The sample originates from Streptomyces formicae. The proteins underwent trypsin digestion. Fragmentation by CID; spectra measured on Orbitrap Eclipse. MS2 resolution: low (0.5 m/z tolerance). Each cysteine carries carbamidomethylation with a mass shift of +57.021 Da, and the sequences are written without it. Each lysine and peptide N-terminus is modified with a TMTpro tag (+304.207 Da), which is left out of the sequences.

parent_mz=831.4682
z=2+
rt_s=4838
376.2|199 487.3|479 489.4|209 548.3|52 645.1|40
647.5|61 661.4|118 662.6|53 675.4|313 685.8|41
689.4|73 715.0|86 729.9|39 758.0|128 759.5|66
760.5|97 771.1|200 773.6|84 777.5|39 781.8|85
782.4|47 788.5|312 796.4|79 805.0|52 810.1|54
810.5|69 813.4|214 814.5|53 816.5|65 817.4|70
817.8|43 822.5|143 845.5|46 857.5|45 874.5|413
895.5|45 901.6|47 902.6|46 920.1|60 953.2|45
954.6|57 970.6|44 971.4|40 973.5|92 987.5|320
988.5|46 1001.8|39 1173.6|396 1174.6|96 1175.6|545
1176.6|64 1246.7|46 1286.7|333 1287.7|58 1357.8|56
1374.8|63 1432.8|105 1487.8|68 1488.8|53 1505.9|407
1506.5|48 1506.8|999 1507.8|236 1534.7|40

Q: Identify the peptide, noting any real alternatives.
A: ALWLGGASDAQLR
Confidence: 99%

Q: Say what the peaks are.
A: b1 (376.2), y4 (487.3), b2 (489.4), a3 (647.5), b3 (675.4), y6 (689.4), y7 (760.5), b4 (788.5), y8 (817.4), prec-H2O 2+ (822.5), b5 (845.5), y9-NH3 (857.5), y9 (874.5), b6 (902.6), y10-NH3 (970.6), b7 (973.5), y10 (987.5), y10 isotope (988.5), y11 (1173.6), y11 isotope (1174.6), b9 (1175.6), b9 isotope (1176.6), b10 (1246.7), y12 (1286.7), y12 isotope (1287.7), b11-NH3 (1357.8), b11 (1374.8), b12 (1487.8), b12 isotope (1488.8)

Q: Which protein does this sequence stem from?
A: Oxidoreductase (KY5_6677, A0A291QJS7), residues 166 to 178.

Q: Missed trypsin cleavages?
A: Count: 0.